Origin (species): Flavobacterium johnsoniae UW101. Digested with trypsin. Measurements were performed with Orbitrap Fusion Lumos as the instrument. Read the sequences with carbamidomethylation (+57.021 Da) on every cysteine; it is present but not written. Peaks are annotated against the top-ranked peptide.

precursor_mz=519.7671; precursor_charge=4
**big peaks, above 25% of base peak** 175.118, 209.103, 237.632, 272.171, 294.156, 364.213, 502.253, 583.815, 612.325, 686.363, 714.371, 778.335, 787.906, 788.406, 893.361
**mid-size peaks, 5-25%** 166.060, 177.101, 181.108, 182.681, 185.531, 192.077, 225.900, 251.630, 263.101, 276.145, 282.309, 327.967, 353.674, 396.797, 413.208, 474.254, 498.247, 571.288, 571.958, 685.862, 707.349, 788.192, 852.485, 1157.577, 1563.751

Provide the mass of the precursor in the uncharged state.
Result 2075.039 Da; calc: (m/z − 1.00728) × 4.

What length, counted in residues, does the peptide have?
Peptide length = 19 residues.

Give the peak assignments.
  175.118 y1
  272.171 y2
  364.213 y6++
  583.815 y10++
  612.325 y11++
  685.862 y12++
  714.371 y13++
  787.906 y14++
  571.288 y15+++
  209.103 b2
  502.253 b5
  251.630 b5++
  353.674 b7++
  181.108 a2
  474.254 a5
  294.156 int HGV
  788.406 y14++ isotope

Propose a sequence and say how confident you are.
AHGVHFGFGPNLDLGREPR - high

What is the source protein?
Candidate beta-glycosidase Glycoside hydrolase family 3 (Fjoh_2042, A5FI94), residues 163 to 181.